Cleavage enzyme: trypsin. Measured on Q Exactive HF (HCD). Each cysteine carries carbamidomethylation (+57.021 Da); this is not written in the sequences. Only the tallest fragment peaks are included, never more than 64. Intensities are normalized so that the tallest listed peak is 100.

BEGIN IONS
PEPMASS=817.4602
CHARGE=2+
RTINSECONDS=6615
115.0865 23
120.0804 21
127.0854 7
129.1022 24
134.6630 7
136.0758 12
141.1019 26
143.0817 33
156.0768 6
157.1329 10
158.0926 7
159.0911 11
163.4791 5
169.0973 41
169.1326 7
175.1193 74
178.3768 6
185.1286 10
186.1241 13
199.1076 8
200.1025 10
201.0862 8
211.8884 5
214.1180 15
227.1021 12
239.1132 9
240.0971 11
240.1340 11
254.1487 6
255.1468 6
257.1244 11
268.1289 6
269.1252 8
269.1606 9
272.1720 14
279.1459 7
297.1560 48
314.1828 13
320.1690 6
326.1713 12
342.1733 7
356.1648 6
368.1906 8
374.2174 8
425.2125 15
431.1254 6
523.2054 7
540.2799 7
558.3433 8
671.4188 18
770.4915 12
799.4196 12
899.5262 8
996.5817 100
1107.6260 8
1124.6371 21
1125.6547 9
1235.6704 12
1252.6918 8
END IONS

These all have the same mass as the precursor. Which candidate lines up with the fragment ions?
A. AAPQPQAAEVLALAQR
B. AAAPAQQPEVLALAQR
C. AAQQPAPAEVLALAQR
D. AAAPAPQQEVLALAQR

B, sequence AAAPAQQPEVLALAQR. The b and y ion matches total 9 for A, 11 for B, 7 for C and 9 for D.

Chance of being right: 99%
Assigned peaks:
175.1193 → y1
374.2174 → y3
558.3433 → y5
671.4188 → y6
770.4915 → y7
899.5262 → y8
996.5817 → y9
1124.6371 → y10
1252.6918 → y11
143.0817 → b2
214.1180 → b3
158.0926 → y1-17
1107.6260 → y10-17
1235.6704 → y11-17
115.0865 → a2
186.1241 → a3
141.1019 → int. AP-28
157.1329 → int. LA-28
169.0973 → int. AP
185.1286 → int. LA
199.1076 → int. PE-28
200.1025 → int. AQ
227.1021 → int. PE
240.1340 → int. AAP
257.1244 → int. QQ
297.1560 → int. PAQ
326.1713 → int. PEV
368.1906 → int. APAQ
425.2125 → int. PAQQ